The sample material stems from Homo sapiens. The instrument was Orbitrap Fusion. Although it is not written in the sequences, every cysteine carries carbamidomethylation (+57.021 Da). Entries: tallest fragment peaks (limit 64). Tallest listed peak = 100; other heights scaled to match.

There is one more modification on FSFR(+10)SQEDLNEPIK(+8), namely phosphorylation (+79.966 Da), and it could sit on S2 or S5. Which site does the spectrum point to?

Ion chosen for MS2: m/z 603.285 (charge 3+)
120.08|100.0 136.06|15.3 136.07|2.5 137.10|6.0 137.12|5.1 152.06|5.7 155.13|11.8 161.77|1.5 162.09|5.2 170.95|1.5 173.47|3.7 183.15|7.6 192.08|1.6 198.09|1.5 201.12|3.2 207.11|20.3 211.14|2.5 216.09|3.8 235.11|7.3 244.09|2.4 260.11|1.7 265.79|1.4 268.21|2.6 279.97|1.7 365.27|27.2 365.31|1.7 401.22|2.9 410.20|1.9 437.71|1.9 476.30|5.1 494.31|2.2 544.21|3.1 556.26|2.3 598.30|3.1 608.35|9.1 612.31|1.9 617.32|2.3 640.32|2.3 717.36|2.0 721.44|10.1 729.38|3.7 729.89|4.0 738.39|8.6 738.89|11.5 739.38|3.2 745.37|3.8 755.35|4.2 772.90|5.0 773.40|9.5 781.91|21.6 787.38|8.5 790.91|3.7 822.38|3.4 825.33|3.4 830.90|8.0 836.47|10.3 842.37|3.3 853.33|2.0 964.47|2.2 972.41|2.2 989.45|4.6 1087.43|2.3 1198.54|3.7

The modification is on S5: FSFR(+10)S(ph)QEDLNEPIK(+8). For b2 at 235.11 and y12²⁺ at 787.38, S5 gives a match and placement on S2 gives none.

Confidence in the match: 0.98
Identified fragments:
y1 155.13
y2 268.21
y3 365.27
y4 494.31
y5 608.35
y6 721.44
y7 836.47
y12²⁺ 787.38
y13²⁺ 830.90
b2 235.11
b8²⁺ 544.21
y1-H2O 137.12
y4-H2O 476.30
y12-H3PO4²⁺ 738.39
y13-H3PO4²⁺ 781.91
y13-NH3²⁺ 822.38
b5-H3PO4 617.32
b6-H3PO4 745.37
b8-H3PO4 989.45
a2 207.11
internal PI-CO 183.15
internal PI 211.14
internal NE 244.09
internal SFR(+10) 401.22
Imm-F 120.08
y12-H3PO4²⁺+i 738.89